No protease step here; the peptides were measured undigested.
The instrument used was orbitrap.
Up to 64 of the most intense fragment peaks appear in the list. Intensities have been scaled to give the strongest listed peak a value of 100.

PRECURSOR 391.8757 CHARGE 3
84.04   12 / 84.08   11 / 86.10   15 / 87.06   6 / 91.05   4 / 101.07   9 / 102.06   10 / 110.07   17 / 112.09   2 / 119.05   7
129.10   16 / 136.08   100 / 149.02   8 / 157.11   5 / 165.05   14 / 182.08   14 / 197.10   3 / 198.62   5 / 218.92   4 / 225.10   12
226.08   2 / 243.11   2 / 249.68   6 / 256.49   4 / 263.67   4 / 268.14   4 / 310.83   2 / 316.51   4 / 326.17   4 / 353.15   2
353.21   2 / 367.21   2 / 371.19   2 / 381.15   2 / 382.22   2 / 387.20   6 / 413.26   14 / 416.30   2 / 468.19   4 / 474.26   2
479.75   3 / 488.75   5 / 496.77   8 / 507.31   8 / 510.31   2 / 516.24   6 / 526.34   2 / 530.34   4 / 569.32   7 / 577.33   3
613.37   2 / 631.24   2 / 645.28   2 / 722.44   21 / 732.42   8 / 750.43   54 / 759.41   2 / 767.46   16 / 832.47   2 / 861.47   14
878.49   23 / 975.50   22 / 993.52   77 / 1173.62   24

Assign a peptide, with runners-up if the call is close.
RQKISHQNY [0.99]

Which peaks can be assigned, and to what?
imm Q-NH3 = 84.04; imm K-NH3 = 84.08; imm L/I = 86.10; imm N = 87.06; imm Q = 101.07; imm H = 110.07; imm R-NH3 = 112.09; imm Y = 136.08; y1 = 182.08; SH-CO internal = 197.10; b3-NH3²⁺ = 198.62; SH internal = 225.10; QN internal = 243.11; b4²⁺ = 263.67; b2-NH3 = 268.14; SHQ internal = 353.15; b6-NH3²⁺ = 367.21; b3 = 413.26; b8²⁺ = 496.77; b4 = 526.34; b5 = 613.37; y5-NH3 = 631.24; a6 = 722.44; b6-H2O = 732.42; b6 = 750.43; b7-NH3 = 861.47; b7 = 878.49; b8-NH3 = 975.50